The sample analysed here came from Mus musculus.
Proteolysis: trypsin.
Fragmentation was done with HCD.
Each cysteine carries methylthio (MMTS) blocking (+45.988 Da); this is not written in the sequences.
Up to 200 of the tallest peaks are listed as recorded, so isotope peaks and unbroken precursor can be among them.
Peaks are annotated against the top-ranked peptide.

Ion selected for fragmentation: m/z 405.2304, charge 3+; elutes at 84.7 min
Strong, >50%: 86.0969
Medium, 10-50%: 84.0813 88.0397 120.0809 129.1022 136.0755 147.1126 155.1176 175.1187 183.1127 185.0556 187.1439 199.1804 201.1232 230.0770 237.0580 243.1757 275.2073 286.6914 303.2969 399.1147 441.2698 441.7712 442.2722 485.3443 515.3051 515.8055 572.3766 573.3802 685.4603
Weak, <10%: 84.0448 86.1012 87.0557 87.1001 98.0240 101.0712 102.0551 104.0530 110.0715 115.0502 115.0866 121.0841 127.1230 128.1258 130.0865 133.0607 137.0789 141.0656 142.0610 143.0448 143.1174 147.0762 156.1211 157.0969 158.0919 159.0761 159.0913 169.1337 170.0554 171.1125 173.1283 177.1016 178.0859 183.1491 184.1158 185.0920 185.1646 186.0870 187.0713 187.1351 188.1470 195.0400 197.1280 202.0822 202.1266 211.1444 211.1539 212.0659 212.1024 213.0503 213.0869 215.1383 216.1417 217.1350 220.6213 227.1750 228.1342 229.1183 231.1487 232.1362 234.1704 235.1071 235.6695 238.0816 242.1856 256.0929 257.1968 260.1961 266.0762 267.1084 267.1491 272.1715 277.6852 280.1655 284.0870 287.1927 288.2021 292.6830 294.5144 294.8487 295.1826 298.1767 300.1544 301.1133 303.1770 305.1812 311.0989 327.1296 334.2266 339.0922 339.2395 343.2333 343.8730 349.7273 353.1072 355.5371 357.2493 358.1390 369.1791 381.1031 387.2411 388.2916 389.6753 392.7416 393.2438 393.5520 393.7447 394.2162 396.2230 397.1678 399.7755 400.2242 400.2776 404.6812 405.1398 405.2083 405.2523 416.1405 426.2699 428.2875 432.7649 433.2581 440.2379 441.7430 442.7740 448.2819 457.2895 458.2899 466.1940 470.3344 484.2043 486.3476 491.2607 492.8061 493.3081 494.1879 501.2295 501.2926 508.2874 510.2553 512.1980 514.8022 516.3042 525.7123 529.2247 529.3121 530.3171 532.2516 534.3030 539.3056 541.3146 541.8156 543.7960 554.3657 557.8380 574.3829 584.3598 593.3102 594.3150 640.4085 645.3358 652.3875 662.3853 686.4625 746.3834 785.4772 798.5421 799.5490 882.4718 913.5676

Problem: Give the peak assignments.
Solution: y1 (147.1126), y2 (275.2073), y3 (388.2916), y4 (485.3443), y4(2+) (243.1757), y5 (572.3766), y5(2+) (286.6914), y6 (685.4603), y6(2+) (343.2333), y7 (798.5421), y7(2+) (399.7755), y8 (913.5676), y8(2+) (457.2895), y9(2+) (492.8061), b2 (230.0770), b3 (301.1133), b4 (416.1405), b5 (529.2247), y1-18 (129.1022), y1-17 (130.0865), y2-18 (257.1968), y5-18 (554.3657), y5-18(2+) (277.6852), y6-18(2+) (334.2266), y8-18(2+) (448.2819), y10-17(2+) (541.3146), b2-18 (212.0659), b2-17 (213.0503), b3-17 (284.0870), b4-17 (399.1147), b5-17 (512.1980), a1 (88.0397), a2 (202.0822), a5 (501.2295), int(LSP-18) (280.1655), int(LSP) (298.1767), int(ADL) (300.1544), int(PLK) (339.2395), int(SPLK) (426.2699), immonium K-17 (84.0813), immonium L/I (86.0969), immonium N (87.0557), immonium L/I 13C (87.1001), y5(2+) 13C (287.1927), y7(2+) 13C (400.2776), y4 13C (486.3476), y9(2+) 13C (493.3081), y10-17(2+) 13C (541.8156), y5 13C (573.3802), y5 13C2 (574.3829), y6 13C (686.4625), y7 13C (799.5490)

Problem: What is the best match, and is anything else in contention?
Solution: DNADLLSPLKK (99%)